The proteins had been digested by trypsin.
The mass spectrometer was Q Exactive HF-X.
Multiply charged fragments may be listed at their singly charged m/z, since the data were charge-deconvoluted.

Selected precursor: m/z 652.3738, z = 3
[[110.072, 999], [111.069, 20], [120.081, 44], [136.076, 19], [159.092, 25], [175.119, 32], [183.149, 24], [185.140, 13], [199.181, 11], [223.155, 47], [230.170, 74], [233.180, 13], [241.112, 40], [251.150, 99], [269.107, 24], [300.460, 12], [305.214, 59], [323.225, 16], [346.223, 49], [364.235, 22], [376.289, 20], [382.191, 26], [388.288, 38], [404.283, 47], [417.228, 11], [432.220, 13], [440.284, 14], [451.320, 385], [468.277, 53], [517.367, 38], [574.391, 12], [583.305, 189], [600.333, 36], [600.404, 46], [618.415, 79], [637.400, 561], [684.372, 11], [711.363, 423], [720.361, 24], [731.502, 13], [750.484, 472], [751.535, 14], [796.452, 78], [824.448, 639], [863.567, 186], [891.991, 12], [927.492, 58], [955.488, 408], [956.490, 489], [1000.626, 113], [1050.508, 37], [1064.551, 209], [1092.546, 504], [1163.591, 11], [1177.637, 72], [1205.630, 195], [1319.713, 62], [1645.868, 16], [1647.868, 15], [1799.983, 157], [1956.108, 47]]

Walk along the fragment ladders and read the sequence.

Neutral precursor mass: 1954.100 Da, from m/z 652.3738 at charge 3+.

y series, C-terminal end first, starting from the mass of water plus a proton (19.018):
y1 451.320: +432.302 = K(+304.21)
y2 637.400: +186.080 = W
y3 750.484: +113.084 = L/I
y4 863.567: +113.083 = L/I
y5 1000.626: +137.059 = H
From the final y ion to the full peptide (MH+): 954.48 = a gap (residues unknown)

b series, reading in from the N-terminus, initial value a proton (1.007):
b1 468.277: +467.270 = Y with the terminal +304.21
b2 583.305: +115.028 = D
b3 711.363: +128.058 = Q
b4 824.448: +113.085 = L/I
b5 955.488: +131.040 = M
b6 1092.546: +137.058 = H
b7 1205.630: +113.084 = L/I
End of the b ladder to MH+ - H2O: 731.47 = a gap (residues unknown)

Assigned peptide [+304.2071]-YDQLMHLLWK[+304.2071], theoretical mass 1954.100 Da. The mass differences alone cannot distinguish L from I.

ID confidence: very strong, 99%
Matched peaks:
110.072 → imm. H
136.076 → imm. Y
159.092 → imm. W
223.155 → HL-CO internal
241.112 → MH-CO internal
251.150 → HL internal
269.107 → MH internal
305.214 → tag ion
364.235 → HLL internal
382.191 → LMH internal
440.284 → a1
451.320 → y1
468.277 → b1
583.305 → b2
637.400 → y2
711.363 → b3
750.484 → y3
796.452 → a4
824.448 → b4
863.567 → y4
927.492 → a5
955.488 → b5
956.490 → b5 M+1
1000.626 → y5
1064.551 → a6
1092.546 → b6
1177.637 → a7
1205.630 → b7